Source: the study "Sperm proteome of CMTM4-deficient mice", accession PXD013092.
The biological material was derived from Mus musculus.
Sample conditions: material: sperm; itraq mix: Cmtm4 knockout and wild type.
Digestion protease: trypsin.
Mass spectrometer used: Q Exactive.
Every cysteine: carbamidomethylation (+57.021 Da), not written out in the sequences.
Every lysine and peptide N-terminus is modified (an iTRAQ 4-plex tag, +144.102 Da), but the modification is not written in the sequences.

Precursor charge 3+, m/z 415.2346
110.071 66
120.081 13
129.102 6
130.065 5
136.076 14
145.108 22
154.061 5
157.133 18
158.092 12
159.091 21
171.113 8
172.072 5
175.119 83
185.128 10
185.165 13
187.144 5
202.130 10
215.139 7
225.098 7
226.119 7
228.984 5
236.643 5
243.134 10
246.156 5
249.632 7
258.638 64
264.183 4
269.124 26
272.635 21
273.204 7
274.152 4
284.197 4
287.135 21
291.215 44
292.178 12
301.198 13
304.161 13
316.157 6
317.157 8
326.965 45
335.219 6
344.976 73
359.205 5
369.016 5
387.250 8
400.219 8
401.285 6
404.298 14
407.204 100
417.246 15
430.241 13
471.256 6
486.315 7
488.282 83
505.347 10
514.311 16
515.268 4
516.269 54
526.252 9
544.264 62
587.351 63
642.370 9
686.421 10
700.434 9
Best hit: FDHLVAIER
Estimated confidence: confident, 99%
Molecular formula: C54[13C]3H90N15[15N]O15
Monoisotopic mass: 1242.6843 Da
Error: -1.8 ppm
Bonds covered: 8 of 8
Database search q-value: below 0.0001
Source protein: D-glutamate cyclase, mitochondrial (Dglucy, Q8BH86)
Position in protein: 429-437
Observed mass: 1242.682 Da
Order not shown by the fragments: none
Ion assignments: Imm-H = 110.071 | Imm-F = 120.081 | intact tag = 145.108 | internal AI-CO = 157.133 | y1-NH3 = 158.092 | internal VA = 171.113 | y1 = 175.119 | internal AI = 185.128 | internal IE-CO = 215.139 | internal IE = 243.134 | a1 = 264.183 | b3(2+) = 272.635 | internal LVA = 284.197 | y2-NH3 = 287.135 | b1 = 292.178 | y2 = 304.161 | y3-NH3 = 400.219 | b2 = 407.204 | y3 = 417.246 | y4-NH3 = 471.256 | y4 = 488.282 | a3 = 516.269 | b3-H2O = 526.252 | b3 = 544.264 | y5 = 587.351 | y6 = 700.434